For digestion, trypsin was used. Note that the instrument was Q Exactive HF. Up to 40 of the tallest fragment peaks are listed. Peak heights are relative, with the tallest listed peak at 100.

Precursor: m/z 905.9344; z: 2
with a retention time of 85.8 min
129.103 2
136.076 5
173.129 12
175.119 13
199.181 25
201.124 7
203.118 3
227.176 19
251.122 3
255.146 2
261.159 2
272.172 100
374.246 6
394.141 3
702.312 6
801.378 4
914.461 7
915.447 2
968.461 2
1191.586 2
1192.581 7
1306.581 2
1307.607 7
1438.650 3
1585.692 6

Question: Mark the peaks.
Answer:
  175.119 y1+
  272.172 y2+
  702.312 y6+
  801.378 y7+
  914.461 y8+
  1191.586 y11+
  1306.581 y12+
  227.176 b2+
  374.246 b3+
  255.146 y2-NH3+
  199.181 a2+
  261.159 int(IF)
  136.076 immonium Y

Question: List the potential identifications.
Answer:
#1 LIFMDGGYIVEEGDPR - secure, 99%

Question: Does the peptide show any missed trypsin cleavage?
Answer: No.